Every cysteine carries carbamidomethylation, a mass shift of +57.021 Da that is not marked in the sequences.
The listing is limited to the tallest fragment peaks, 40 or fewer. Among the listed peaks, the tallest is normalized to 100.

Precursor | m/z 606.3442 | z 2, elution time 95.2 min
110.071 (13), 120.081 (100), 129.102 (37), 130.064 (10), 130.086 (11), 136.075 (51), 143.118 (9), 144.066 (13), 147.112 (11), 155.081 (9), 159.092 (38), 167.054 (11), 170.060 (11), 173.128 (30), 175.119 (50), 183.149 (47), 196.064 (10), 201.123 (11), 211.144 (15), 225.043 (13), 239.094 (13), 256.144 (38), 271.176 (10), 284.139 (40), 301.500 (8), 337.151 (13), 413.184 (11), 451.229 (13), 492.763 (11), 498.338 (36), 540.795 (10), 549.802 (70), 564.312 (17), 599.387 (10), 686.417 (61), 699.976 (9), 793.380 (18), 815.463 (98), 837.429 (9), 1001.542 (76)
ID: LPWESTPILR (confidence 0.99)
Formula: C57H90N14O15
Precursor mass error: +2.3 ppm
Matched intensity: 60%
Backbone bonds with an ion: 7 of 9
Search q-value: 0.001
Source protein: separase (Espl1, A6H6E1)
Measured neutral mass: 1210.674 Da
Stretches of unproven order: P7-L9
Identified fragments: 175.119 -> y1+, 498.338 -> y4+, 599.387 -> y5+, 686.417 -> y6+, 815.463 -> y7+, 1001.542 -> y8+, 549.802 -> y9++, 211.144 -> b2+, 271.176 -> y2-NH3+, 492.763 -> y8-NH3++, 540.795 -> y9-H2O++, 793.380 -> b7-H2O+, 183.149 -> a2+, 256.144 -> internal PW-CO, 284.139 -> internal PW, 413.184 -> internal PWE, 159.092 -> W immonium

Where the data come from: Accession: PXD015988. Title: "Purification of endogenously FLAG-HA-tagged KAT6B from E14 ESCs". The sample material stems from Mus musculus. Protease used: trypsin. Setup: Orbitrap Fusion Lumos, HCD.